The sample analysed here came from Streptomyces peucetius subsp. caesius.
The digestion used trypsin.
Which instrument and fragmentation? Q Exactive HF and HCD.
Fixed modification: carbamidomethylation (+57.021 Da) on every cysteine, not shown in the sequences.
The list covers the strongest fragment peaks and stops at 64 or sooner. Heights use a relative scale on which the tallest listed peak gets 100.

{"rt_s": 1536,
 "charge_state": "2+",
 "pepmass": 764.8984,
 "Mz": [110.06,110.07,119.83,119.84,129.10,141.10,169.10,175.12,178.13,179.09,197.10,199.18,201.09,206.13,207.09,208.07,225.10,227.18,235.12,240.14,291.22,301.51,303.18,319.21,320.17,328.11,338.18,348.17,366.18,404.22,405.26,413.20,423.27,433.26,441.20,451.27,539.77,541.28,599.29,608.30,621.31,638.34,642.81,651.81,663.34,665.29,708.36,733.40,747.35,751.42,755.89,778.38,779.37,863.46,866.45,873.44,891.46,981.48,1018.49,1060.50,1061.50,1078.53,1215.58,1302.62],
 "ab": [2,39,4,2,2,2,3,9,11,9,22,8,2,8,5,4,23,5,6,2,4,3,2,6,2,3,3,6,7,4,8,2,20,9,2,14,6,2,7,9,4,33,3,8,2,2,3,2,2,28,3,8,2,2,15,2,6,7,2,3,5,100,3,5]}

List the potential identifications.
LLSHPDDIPHTQR (99%)

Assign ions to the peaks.
  110.07 imm(H)
  175.12 y1
  197.10 int SH-CO
  199.18 a2
  207.09 int SH-H2O
  225.10 int SH
  227.18 b2
  235.12 int HP
  303.18 y2
  320.17 int LSH-H2O
  328.11 int PDD
  338.18 int LSH
  404.22 y3
  423.27 a4
  433.26 b4-H2O
  441.20 int PDDI
  451.27 b4
  539.77 y9++
  541.28 y4
  599.29 y10-H2O++
  608.30 y10++
  621.31 y5-NH3
  638.34 y5
  642.81 y11-H2O++
  651.81 y11++
  663.34 b6
  708.36 y12++
  733.40 y6-H2O
  751.42 y6
  755.89 parent-H2O++
  778.38 b7
  863.46 a8
  866.45 y7
  873.44 b8-H2O
  891.46 b8
  981.48 y8
  1060.50 y9-H2O
  1061.50 y9-NH3
  1078.53 y9
  1215.58 y10
  1302.62 y11

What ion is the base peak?
Identity of m/z 1078.53: y9 - the last 9 residues (PDDIPHTQR), charge 1+.

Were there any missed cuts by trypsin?
Missed cleavages: none.

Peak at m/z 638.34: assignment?
For m/z 638.34, the assignment is y5: the last 5 residues (PHTQR), charge 1+.